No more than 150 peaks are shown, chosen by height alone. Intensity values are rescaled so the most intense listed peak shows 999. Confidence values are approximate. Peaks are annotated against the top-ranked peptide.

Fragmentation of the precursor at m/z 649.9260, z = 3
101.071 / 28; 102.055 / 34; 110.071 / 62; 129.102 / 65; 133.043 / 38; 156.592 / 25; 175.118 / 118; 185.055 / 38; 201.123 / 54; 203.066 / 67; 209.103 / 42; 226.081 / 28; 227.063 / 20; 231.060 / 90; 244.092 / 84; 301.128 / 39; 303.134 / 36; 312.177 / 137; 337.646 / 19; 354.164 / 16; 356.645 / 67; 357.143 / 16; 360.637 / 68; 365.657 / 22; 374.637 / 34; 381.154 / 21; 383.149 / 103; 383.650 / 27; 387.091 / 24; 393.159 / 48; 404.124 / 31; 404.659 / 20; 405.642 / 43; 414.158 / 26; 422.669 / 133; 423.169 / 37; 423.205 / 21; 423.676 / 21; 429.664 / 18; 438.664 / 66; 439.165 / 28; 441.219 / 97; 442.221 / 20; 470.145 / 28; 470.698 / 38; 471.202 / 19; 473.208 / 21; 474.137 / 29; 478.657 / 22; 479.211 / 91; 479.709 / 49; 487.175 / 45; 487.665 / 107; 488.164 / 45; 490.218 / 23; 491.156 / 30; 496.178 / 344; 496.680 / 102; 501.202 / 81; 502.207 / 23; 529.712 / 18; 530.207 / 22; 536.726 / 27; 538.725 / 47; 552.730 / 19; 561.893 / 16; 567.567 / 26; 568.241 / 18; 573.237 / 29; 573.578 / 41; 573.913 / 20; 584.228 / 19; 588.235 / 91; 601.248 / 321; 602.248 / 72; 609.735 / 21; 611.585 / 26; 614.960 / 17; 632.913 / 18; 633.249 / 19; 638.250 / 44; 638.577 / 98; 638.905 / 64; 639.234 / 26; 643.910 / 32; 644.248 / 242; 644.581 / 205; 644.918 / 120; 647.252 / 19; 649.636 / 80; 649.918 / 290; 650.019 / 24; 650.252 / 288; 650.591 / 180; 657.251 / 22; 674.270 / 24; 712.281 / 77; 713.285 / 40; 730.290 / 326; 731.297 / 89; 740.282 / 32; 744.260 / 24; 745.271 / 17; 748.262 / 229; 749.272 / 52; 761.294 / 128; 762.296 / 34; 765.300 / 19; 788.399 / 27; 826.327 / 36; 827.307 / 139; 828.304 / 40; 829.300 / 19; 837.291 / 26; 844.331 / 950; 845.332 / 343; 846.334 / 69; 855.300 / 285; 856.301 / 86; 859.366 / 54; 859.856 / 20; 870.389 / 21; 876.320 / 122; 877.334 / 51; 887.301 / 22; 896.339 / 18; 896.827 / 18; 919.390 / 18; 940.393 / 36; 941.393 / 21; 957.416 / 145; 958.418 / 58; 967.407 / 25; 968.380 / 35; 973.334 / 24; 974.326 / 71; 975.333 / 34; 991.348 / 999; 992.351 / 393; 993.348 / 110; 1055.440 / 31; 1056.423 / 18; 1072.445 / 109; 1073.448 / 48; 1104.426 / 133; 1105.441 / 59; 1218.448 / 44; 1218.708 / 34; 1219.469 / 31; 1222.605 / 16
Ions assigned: 101.071 imm. Q | 102.055 imm. E | 110.071 imm. H | 133.043 imm. C(cam) | 156.592 y2++ | 175.118 y1 | 203.066 a2 | 231.060 b2 | 244.092 int. QD | 301.128 y4++ | 312.177 y2 | 356.645 y5-H2O++ | 357.143 y5-H2O++ isotope | 374.637 b6++ | 404.124 int. C[Carbamidomethyl]QD | 414.158 y6-NH3++ | 422.669 y6++ | 423.169 y6++ isotope | 423.205 y3-H2O | 423.676 y6++ 2nd isotope | 429.664 b7-H2O++ | 438.664 b7++ | 439.165 b7++ isotope | 441.219 y3 | 442.221 y3 isotope | 470.698 y7-NH3++ | 471.202 y7-NH3++ isotope | 473.208 a4 | 479.211 y7++ | 479.709 y7++ isotope | 487.175 b8-H2O++ | 487.665 b8-NH3++ | 488.164 b8-NH3++ isotope | 491.156 int. SC[Carbamidomethyl]QD | 496.178 b8++ | 496.680 b8++ isotope | 501.202 b4 | 502.207 b4 isotope | 536.726 y8++ | 573.237 y13+++ | 584.228 y4-NH3 | 588.235 b5 | 601.248 y4 | 602.248 y4 isotope | 609.735 b10++ | 611.585 y14+++ | 644.248 parent-NH3+++ | 644.581 parent-NH3+++ isotope | 644.918 parent-NH3+++ 2nd isotope | 674.270 b11++ | 712.281 y5-H2O | 713.285 y5-H2O isotope | 730.290 y5 | 731.297 y5 isotope | 748.262 b6 | 826.327 y6-H2O | 827.307 y6-NH3 | 828.304 y6-NH3 isotope | 829.300 y6-NH3 2nd isotope | 844.331 y6 | 845.332 y6 isotope | 846.334 y6 2nd isotope | 859.366 y13++ | 876.320 b7 | 940.393 y7-NH3 | 941.393 y7-NH3 isotope | 957.416 y7 | 958.418 y7 isotope | 973.334 b8-H2O | 974.326 b8-NH3 | 975.333 b8-NH3 isotope | 991.348 b8 | 992.351 b8 isotope | 993.348 b8 2nd isotope | 1072.445 y8 | 1073.448 y8 isotope | 1104.426 b9
Best hit: DDNRSC[Carbamidomethyl]QDINEC[Carbamidomethyl]EHR [near certain, 99%]
Modifications: carbamidomethylation on C6 and carbamidomethylation on C12
Molecular formula: C72H114N28O32S2
Error: -1.7 ppm
Share of listed intensity explained: 71%
Backbone bonds with an ion: 13 of 14
Source protein: Fibulin-5 (FBLN5, Q9UBX5)
Location: 281-295
Taxon: Homo sapiens

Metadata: The analysed material came from Homo sapiens. Dissociation method: HCD.